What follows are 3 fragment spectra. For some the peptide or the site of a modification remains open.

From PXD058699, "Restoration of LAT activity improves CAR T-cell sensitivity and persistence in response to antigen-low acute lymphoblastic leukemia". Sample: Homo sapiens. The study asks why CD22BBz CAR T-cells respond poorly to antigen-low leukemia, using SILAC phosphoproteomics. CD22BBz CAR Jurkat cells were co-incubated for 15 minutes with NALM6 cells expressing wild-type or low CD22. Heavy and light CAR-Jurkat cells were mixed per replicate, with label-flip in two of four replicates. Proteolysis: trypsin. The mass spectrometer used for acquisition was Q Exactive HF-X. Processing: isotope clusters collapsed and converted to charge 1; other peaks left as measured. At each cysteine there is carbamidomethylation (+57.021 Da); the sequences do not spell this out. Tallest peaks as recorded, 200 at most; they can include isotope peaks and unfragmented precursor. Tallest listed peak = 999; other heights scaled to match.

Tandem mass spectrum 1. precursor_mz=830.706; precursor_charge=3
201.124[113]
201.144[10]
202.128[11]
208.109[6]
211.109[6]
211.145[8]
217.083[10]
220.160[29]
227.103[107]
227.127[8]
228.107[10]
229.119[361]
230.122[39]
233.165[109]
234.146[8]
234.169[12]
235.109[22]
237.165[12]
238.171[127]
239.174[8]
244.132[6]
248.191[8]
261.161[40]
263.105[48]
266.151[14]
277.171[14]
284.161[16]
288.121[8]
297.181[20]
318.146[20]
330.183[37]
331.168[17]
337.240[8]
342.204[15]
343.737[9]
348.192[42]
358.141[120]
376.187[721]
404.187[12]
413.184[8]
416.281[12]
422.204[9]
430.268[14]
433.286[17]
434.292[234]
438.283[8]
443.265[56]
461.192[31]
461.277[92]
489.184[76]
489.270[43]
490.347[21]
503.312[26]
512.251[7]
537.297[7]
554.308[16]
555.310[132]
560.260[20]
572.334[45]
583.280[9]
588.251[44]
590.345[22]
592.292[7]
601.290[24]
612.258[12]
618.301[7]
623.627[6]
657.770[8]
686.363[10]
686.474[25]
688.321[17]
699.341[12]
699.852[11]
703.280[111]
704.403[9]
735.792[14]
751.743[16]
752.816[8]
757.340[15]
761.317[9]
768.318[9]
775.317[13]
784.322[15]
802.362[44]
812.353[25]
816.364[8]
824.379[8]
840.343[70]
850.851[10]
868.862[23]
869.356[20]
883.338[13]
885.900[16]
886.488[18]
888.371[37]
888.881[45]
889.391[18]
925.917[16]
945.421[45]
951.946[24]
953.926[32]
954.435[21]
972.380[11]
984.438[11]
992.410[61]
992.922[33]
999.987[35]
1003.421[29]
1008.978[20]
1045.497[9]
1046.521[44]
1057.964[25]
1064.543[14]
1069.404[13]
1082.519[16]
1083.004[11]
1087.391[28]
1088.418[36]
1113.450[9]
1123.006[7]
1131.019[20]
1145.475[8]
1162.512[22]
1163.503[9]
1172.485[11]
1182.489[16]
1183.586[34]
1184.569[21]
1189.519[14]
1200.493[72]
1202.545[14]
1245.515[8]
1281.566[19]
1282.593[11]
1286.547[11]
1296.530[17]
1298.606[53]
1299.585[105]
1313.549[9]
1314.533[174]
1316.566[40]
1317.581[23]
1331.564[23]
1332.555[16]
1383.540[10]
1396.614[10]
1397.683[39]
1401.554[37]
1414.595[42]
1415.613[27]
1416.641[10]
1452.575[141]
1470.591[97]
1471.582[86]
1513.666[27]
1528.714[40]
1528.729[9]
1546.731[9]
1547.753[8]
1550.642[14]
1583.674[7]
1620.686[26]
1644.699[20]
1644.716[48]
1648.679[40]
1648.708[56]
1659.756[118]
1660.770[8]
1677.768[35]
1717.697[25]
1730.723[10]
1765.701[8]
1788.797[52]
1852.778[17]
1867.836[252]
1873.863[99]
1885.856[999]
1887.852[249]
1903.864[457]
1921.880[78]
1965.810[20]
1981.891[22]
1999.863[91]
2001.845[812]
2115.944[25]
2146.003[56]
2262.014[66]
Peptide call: LDFLPEMMVDHCSLNSS(ph)PVSK(+4)
Chance of being right: 0.98
Bonds covered: 15 of 20; Taxon: Homo sapiens; Residues whose order the peaks leave open: L1-D2, P5-E6, C12-L14, S20-K21
What each peak is: 238.17 (y(2)), 337.24 (y(3)), 434.29 (y(4)), 601.29 (y(5)), 688.32 (y(6)), 802.36 (y(7)), 1162.51 (y(10)), 1299.59 (y(11)), 1414.60 (y(12)), 1513.67 (y(13)), 757.34 (y(13)^2), 1644.70 (y(14)), 888.37 (y(15)^2), 2001.85 (y(17)), 1057.96 (y(18)^2), 2262.01 (y(19)), 229.12 (b(2)), 376.19 (b(3)), 489.27 (b(4)), 945.42 (b(16)^2), 220.16 (y(2)-18), 416.28 (y(4)-18), 503.31 (y(5)-98), 583.28 (y(5)-18), 590.35 (y(6)-98), 1064.54 (y(10)-98), 1145.48 (y(10)-17), 1281.57 (y(11)-18), 1546.73 (y(14)-98), 1677.77 (y(15)-98), 1903.86 (y(17)-98), 992.41 (y(17)-18^2), 1008.98 (y(18)-98^2), 1082.52 (y(19)-98^2), 211.11 (b(2)-18), 201.12 (a(2)), 348.19 (a(3)), 461.28 (a(4)), 211.15 (int(LP)), 227.10 (int(PE)), 233.17 (int(FL-28)), 235.11 (int(DF-28)), 261.16 (int(FL)), 263.11 (int(DF)), 266.15 (int(PVS-18)), 284.16 (int(PVS)), 358.14 (int(PEM)), 489.18 (int(PEMM)), 588.25 (int(PEMMV)), 703.28 (int(PEMMVD)), 202.13 (a(2)+i), 228.11 (int(PE)+i), 230.12 (b(2)+i), 234.17 (int(FL-28)+i), 239.17 (y(2)+i)

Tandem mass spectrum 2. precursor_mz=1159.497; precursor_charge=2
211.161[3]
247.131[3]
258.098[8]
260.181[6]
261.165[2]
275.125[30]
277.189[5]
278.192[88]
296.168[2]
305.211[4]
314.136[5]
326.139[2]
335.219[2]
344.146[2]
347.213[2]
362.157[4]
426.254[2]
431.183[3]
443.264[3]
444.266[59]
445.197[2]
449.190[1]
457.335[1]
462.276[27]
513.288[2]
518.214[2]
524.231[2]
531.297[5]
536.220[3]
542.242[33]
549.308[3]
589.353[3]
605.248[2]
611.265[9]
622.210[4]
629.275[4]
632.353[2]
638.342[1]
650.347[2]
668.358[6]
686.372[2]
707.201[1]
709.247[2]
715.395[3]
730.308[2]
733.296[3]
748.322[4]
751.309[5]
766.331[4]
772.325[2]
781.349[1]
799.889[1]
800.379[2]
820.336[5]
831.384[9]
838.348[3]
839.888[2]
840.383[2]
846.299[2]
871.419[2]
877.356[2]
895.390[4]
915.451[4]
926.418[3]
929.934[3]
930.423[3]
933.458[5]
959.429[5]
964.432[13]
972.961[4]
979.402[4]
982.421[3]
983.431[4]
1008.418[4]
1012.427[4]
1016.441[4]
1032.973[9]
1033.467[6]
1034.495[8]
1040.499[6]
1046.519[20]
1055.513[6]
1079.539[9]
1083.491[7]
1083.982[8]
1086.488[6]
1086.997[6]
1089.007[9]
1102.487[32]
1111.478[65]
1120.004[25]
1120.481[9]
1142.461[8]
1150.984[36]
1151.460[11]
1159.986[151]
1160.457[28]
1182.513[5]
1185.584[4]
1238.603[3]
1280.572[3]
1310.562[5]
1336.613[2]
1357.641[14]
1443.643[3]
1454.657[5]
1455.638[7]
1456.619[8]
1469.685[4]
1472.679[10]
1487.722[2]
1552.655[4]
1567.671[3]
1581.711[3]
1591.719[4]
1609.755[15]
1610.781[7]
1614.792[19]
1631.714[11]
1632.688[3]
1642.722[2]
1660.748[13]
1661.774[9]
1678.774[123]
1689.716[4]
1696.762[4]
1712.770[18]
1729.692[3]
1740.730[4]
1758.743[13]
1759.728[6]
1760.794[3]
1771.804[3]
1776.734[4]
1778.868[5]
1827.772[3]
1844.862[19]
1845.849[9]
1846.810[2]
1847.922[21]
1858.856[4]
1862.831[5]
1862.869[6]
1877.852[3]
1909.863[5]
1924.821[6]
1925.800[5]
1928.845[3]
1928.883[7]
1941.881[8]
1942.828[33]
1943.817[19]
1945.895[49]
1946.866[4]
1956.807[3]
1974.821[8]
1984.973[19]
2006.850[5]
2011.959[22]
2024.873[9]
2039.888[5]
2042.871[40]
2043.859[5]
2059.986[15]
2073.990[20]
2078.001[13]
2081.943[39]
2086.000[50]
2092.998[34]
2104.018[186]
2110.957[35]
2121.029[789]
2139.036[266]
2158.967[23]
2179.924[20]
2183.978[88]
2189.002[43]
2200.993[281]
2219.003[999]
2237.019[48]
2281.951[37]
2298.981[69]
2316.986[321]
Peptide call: HHSSSSQSGSSIQR(+6)HS(ph)PS(ph)PR(+6)
Chance of being right: 0.80
Alternatives: another sequence or form (confidence 0.20)
What each peak is: 278.19 (y(2)), 542.24 (y(4)), 709.25 (y(5)), 846.30 (y(6)), 1008.42 (y(7)), 1567.67 (y(13)), 275.13 (b(2)), 362.16 (b(3)), 449.19 (b(4)), 536.22 (b(5)), 751.31 (b(7)), 838.35 (b(8)), 1182.51 (b(12)), 1310.56 (b(13)), 1609.76 (b(15)), 260.18 (y(2)-18), 261.17 (y(2)-17), 347.21 (y(3)-98), 444.27 (y(4)-98), 524.23 (y(4)-18), 611.27 (y(5)-98), 748.32 (y(6)-98), 1858.86 (y(17)-98), 929.93 (y(17)-98^2), 1945.90 (y(18)-98), 344.15 (b(3)-18), 431.18 (b(4)-18), 518.21 (b(5)-18), 605.25 (b(6)-18), 733.30 (b(7)-18), 820.34 (b(8)-18), 877.36 (b(9)-18), 1678.77 (b(16)-98), 1758.74 (b(16)-18), 839.89 (b(16)-98^2), 1942.83 (b(18)-98), 2039.89 (b(19)-98), 247.13 (a(2)), 1150.98 (precursor-17^2), 840.38 (b(16)-98^2+i), 1943.82 (b(18)-98+i)

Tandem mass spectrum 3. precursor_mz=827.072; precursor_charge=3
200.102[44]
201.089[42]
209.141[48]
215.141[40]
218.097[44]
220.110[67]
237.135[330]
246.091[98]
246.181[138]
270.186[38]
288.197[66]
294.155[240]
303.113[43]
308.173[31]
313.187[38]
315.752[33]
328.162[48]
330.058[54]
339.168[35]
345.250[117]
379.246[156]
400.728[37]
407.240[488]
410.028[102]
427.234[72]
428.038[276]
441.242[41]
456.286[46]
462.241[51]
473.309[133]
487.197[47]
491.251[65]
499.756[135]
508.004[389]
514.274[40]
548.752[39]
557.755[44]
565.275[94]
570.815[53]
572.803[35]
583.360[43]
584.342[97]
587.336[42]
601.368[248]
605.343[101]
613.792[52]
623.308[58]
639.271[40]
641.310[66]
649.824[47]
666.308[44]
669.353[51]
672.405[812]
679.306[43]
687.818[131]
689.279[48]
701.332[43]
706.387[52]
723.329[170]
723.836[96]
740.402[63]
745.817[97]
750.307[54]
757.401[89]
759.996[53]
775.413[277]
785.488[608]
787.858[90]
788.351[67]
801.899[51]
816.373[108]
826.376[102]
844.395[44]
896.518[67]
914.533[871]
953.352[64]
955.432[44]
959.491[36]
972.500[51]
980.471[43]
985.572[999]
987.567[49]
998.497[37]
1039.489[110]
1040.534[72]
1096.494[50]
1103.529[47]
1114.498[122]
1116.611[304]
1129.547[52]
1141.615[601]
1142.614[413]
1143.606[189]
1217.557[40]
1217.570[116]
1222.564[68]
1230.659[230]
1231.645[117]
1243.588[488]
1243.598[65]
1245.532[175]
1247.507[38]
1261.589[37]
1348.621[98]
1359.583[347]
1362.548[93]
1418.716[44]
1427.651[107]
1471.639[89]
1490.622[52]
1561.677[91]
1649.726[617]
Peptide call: VHGLPTTS(ph)PSGMNMAELAQQVVK(+4)
Chance of being right: 0.90
Bonds covered: 10 of 22; Taxon: Homo sapiens; Residues whose order the peaks leave open: V1-H2, P5-T6, S8-G11, E16-K23
What each peak is: 237.14 (b(2)), 294.16 (b(3)), 407.24 (b(4)), 605.34 (b(6)), 706.39 (b(7)), 1114.50 (b(11)), 557.76 (b(11)^2), 1245.53 (b(12)), 1359.58 (b(13)), 1490.62 (b(14)), 745.82 (b(14)^2), 1561.68 (b(15)), 587.34 (b(6)-18), 775.41 (b(8)-98), 959.49 (b(10)-98), 1096.49 (b(11)-18), 548.75 (b(11)-18^2), 1261.59 (b(13)-98), 209.14 (a(2)), 379.25 (a(4))